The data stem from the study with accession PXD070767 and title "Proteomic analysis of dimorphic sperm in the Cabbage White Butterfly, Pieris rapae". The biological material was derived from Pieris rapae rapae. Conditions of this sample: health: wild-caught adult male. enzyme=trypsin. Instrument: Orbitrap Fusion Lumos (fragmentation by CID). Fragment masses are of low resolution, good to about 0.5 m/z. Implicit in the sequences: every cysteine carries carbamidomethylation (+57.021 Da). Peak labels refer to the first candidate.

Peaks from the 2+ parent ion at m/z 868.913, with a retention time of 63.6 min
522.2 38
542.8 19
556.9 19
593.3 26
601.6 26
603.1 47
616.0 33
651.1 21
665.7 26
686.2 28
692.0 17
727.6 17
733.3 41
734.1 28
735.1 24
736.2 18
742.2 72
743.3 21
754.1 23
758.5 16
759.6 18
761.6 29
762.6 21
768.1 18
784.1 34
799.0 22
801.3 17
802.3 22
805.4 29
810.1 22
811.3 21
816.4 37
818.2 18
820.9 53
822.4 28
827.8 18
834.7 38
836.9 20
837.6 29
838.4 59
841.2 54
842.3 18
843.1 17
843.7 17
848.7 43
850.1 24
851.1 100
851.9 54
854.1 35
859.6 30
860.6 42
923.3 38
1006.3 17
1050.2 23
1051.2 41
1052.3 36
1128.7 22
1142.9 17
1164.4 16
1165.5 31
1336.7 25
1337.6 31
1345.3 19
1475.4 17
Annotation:
522.2: y4
593.3: y5
923.3: y8
1051.2: y9
1164.4: y10
1336.7: y12
686.2: b7
1475.4: b14
860.6: p-NH3 2+
Top hit: SQNAGDIQNDTAFLSR
Confidence in the match: 99%
Molecular formula: C71H113N23O28; Share of listed intensity explained: 14%; Bond coverage: 7 of 15; Precursor neutral mass: 1735.811 Da; Order taken from the database: S1-A4, G5-D6, N9-T11, F13-L14, S15-R16